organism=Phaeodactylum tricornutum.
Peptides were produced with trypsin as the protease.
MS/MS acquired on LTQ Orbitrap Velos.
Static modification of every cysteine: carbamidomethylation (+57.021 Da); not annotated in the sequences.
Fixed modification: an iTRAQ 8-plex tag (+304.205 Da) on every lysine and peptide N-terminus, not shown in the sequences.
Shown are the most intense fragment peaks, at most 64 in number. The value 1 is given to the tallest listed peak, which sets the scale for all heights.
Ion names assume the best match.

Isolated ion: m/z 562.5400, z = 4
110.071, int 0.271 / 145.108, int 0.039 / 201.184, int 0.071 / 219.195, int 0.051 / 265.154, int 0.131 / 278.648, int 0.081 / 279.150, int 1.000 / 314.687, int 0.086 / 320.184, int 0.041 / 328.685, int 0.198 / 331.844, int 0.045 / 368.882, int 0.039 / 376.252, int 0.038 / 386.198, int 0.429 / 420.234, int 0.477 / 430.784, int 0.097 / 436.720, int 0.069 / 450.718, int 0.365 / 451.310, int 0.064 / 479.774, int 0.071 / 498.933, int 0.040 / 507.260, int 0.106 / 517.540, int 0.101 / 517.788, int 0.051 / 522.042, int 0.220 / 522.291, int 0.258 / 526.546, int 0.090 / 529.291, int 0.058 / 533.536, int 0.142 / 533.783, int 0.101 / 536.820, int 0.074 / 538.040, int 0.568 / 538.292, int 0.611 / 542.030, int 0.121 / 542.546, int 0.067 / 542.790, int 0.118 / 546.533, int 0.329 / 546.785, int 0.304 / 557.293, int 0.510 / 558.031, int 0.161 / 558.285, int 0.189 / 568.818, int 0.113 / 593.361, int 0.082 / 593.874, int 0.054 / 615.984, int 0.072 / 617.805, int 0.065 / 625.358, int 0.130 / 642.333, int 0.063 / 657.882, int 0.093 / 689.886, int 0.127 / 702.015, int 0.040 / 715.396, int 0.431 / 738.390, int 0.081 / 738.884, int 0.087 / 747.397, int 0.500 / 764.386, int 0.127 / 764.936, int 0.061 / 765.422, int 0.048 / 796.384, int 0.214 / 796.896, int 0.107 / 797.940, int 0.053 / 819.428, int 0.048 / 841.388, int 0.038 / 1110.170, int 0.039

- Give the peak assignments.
  451.310,y1
479.774,y5^2
320.184,y5^3
617.805,y7^2
796.384,y10^2
420.234,b1
557.293,b2
279.150,b2^2
328.685,b3^2
386.198,b4^2
450.718,b5^2
507.260,b6^2
430.784,y5-H3PO4^2
568.818,y7-H3PO4^2
625.358,y8-H3PO4^2
689.886,y9-H3PO4^2
747.397,y10-H3PO4^2
764.386,y10-CH4SO^2
529.291,a2
538.040,precursor-H3PO4^4
546.533,precursor-CH4SO^4
558.031,precursor-H2O^4
558.285,precursor-NH3^4
110.071,immonium H
538.292,precursor-H3PO4^4+i
546.785,precursor-CH4SO^4+i

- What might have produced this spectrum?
  DHVDELM[Oxidation]EIRAS[Phospho]K
Probability: 0.99

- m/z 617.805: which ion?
  The identity of the m/z 617.805 peak is y7^2: the last 7 residues (MEIRASK), charge 2+.

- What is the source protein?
  Ammonium transporter (PTTT1_LOCUS10125, A0A8J9X082), residues 430 to 442.

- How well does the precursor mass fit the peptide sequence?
  The mass error is +3.6 ppm, as the calculated m/z is 562.5380.

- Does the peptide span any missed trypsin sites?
  1, on the C-terminal side of R10.